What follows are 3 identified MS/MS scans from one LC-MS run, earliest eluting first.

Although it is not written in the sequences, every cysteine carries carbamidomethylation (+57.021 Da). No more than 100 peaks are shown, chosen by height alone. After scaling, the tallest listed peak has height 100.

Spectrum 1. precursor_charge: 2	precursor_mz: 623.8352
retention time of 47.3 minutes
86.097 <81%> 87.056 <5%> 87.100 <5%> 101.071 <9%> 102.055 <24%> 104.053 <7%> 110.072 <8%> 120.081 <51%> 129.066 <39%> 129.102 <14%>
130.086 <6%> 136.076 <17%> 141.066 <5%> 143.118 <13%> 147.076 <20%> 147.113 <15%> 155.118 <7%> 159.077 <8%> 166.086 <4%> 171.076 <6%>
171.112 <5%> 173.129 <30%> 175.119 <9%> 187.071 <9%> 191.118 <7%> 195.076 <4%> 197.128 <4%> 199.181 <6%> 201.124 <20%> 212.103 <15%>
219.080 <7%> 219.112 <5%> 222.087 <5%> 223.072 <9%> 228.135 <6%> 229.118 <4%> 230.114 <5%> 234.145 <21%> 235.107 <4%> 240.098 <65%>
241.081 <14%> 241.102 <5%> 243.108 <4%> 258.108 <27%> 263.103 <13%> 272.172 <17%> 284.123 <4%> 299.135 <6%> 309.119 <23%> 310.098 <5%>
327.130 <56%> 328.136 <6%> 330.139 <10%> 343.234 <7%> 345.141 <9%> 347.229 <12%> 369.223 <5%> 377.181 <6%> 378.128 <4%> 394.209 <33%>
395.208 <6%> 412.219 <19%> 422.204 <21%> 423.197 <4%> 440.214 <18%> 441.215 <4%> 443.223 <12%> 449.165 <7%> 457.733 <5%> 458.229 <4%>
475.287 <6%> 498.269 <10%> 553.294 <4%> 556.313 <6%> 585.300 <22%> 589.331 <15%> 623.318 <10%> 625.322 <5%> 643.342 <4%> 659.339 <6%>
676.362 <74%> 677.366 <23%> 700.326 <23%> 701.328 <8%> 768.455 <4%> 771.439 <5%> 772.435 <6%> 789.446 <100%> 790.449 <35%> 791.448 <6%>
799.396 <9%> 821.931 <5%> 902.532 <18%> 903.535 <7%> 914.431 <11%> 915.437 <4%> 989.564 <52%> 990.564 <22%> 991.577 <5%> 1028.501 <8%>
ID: EQSILSNQLSK
Est. probability: 99%
Fragment ions: 86.097 imm(L/I), 87.056 imm(N), 87.100 imm(L/I) isotope, 101.071 imm(Q), 102.055 a1, 129.102 y1-H2O, 130.086 y1-NH3, 147.113 y1, 173.129 internal-SI-CO, 201.124 internal-SI, 230.114 a2, 234.145 y2, 240.098 b2-H2O, 241.081 b2-NH3, 241.102 b2-H2O isotope, 243.108 internal-NQ, 258.108 b2, 327.130 b3-H2O, 328.136 b3-H2O isotope, 330.139 internal-SNQ, 345.141 b3, 347.229 y3, 440.214 b4-H2O, 441.215 b4-H2O isotope, 443.223 internal-LSNQ, 475.287 y4, 553.294 b5-H2O, 589.331 y5, 659.339 y6-NH3, 676.362 y6, 677.366 y6 isotope, 771.439 y7-H2O, 789.446 y7, 790.449 y7 isotope, 791.448 y7 2nd isotope, 902.532 y8, 903.535 y8 isotope, 989.564 y9, 990.564 y9 isotope

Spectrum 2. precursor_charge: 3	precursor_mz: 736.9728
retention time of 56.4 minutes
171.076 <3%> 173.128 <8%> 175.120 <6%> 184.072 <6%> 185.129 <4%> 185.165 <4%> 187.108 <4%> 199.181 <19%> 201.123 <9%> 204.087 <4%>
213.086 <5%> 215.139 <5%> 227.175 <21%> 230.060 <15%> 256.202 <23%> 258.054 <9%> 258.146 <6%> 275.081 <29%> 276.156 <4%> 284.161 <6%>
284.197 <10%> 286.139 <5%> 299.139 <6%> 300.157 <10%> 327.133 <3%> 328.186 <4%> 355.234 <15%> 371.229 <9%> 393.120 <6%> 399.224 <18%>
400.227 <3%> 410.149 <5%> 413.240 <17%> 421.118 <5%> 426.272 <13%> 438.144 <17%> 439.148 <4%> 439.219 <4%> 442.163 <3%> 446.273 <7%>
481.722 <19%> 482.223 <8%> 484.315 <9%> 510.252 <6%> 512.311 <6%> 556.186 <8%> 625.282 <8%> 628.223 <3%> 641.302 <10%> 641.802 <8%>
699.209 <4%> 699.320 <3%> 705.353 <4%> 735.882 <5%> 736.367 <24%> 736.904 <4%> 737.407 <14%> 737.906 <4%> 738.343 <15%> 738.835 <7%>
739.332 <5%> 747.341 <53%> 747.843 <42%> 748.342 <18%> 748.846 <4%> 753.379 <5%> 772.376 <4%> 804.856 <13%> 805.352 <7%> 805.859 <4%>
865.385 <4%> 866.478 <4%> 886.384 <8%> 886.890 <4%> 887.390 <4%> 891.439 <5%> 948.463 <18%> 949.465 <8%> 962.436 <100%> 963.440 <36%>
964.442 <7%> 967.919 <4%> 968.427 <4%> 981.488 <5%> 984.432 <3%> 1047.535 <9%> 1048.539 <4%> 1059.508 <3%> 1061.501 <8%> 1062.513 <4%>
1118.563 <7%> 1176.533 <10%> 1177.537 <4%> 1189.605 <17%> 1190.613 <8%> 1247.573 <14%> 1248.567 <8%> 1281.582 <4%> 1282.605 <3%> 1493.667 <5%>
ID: CNYYDPDGNEDLKDAYEK
Est. probability: 99%
Fragment ions: 258.054 b2-NH3, 258.146 y2-H2O, 275.081 b2, 276.156 y2, 410.149 a3, 421.118 b3-NH3, 438.144 b3, 439.148 b3 isotope, 439.219 y3, 442.163 internal-YYD, 510.252 y4, 625.282 y5, 628.223 internal-PDGNED, 641.302 y11++, 641.802 y11++ isotope, 699.209 b5-NH3, 738.835 y13-NH3++, 739.332 y13-NH3++ isotope, 747.341 y13++, 747.843 y13++ isotope, 748.342 y13++ 2nd isotope, 748.846 y13++ 3rd isotope, 753.379 y6, 804.856 y14++, 805.352 y14++ isotope, 805.859 y14++ 2nd isotope, 886.384 y15++, 886.890 y15++ isotope, 887.390 y15++ 2nd isotope, 967.919 y16++, 968.427 y16++ isotope, 981.488 y8, 1493.667 y13
Another precursor seems to contribute: ILADVPCSGDGTLR, charge 2, m/z 737.37; its peaks: 175.120 y1, 227.175 b2, 413.240 b4, 446.273 y4, 512.311 b5, 705.353 y7, 865.385 y8, 962.436 y9, 1061.501 y10, 1176.533 y11, 1247.573 y12

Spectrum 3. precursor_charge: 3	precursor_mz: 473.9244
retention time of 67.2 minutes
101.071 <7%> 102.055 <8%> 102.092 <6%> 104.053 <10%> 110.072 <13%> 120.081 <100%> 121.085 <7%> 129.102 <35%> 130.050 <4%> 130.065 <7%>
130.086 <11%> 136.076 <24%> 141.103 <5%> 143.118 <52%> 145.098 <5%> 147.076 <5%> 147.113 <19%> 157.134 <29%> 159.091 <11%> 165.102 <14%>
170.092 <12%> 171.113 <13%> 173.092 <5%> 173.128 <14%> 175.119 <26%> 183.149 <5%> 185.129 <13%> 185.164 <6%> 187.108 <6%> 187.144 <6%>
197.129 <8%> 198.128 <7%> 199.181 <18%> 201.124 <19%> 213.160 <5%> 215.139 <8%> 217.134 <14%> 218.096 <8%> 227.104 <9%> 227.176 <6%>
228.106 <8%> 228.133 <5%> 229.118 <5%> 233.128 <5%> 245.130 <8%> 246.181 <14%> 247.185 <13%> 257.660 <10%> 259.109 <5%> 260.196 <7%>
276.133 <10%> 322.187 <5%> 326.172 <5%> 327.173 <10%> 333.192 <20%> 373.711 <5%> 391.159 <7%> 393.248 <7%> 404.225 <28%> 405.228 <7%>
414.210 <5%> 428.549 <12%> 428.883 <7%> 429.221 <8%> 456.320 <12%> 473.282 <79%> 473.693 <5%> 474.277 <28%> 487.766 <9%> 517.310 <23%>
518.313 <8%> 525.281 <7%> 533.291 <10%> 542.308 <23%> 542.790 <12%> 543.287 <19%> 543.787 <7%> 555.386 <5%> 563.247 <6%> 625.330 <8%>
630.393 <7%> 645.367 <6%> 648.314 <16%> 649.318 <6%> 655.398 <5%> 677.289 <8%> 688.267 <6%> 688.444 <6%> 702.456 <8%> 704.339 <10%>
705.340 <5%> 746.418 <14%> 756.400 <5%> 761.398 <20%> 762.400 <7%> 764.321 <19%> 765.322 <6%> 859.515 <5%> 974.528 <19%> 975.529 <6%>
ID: AVFQDLTNDLKR
Est. probability: 99%
Fragment ions: 101.071 imm(Q), 120.081 imm(F), 121.085 imm(F) isotope, 143.118 a2, 171.113 b2, 175.119 y1, 373.711 y6++, 391.159 internal-FQD, 487.766 y8++, 542.790 y9-H2O++, 543.287 y9-NH3++, 543.787 y9-NH3++ isotope, 625.330 y10++, 645.367 y5, 746.418 y6, 974.528 y8, 975.529 y8 isotope
Another precursor seems to contribute: KNWLLSNDDWK, charge 3, m/z 473.57; its peaks: 147.113 y1, 333.192 y2, 542.308 b4, 563.247 y4, 655.398 b5, 677.289 y5, 764.321 y6

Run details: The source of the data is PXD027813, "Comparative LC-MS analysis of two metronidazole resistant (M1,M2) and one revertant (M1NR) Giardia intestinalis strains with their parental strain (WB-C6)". Organism of origin: Giardia lamblia ATCC 50803. Trophozoites grown to 80% confluence in TYI-S-33, PBS-washed pellets lysed in octyl glucopyranoside/6 M urea, reduced, alkylated, on-filter trypsin digest; label-free 150 min C18 reversed-phase gradient on Q Exactive Plus Orbitrap. Conditions of this sample: material: trophozoite cells; medium: TYI-S-33; strain: WB-C6; genotype: parental, metronidazole sensitive. Peptides were generated by digestion with trypsin. Spectra were recorded on Q Exactive Plus using HCD fragmentation.